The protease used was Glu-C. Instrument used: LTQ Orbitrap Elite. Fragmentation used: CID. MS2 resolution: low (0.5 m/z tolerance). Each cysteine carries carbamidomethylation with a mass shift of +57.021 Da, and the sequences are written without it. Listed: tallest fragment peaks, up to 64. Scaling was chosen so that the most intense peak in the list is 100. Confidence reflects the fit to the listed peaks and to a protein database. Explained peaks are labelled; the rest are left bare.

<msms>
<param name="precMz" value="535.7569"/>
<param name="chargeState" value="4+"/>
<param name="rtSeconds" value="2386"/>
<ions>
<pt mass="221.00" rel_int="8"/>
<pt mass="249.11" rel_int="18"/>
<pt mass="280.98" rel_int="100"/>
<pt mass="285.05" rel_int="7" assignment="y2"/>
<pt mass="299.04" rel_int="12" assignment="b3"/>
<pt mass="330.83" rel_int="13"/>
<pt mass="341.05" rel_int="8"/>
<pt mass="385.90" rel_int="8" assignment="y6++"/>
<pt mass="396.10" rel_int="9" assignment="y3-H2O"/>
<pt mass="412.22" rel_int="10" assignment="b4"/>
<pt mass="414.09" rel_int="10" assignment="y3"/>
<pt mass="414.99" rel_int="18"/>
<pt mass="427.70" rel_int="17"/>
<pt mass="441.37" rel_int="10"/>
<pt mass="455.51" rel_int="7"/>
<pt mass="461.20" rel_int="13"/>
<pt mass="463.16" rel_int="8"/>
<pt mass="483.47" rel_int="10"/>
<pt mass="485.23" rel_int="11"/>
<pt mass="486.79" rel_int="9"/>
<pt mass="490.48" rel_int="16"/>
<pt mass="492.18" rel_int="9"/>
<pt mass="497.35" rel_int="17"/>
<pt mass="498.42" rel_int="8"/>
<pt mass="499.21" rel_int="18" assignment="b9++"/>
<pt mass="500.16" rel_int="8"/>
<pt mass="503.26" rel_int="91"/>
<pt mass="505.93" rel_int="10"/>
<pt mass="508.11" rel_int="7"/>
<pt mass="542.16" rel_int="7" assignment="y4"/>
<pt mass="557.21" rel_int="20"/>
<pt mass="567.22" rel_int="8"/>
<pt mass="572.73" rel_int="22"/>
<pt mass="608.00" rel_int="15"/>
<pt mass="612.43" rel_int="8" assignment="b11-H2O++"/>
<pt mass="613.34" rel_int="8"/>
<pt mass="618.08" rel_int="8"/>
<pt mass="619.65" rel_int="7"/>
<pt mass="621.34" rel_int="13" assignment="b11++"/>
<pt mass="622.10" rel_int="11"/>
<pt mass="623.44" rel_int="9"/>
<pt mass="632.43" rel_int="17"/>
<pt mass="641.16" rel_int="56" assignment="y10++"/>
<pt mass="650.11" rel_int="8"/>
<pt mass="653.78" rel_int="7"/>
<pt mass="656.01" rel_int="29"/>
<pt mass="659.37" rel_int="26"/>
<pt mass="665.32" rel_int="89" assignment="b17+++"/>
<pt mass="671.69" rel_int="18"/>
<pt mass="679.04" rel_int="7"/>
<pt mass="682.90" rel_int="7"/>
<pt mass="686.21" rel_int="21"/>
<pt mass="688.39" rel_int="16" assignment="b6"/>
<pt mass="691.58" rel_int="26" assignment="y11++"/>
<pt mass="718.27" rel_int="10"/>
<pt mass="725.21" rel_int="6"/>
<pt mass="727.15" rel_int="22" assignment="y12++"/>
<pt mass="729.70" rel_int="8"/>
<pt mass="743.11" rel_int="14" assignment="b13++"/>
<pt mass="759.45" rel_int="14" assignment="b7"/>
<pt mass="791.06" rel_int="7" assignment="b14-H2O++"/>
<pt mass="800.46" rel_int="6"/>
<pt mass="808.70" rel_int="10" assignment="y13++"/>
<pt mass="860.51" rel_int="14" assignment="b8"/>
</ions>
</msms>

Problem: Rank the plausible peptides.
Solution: AARILYATHDEENNKEHE
Conf.: 99%

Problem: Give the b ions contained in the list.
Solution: b3, b4, b6, b7, b8, b9, b11, b13 and b17.

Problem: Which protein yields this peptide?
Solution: Probable proteasome subunit alpha type-7 (pre10, O59770), residues 192 to 209.

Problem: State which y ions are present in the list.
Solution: y2, y3, y4, y6, y10, y11, y12 and y13.

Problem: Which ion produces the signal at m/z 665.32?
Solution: The identity of the m/z 665.32 peak is b17+++: the first 17 residues (AARILYATHDEENNKEH), charge 3+.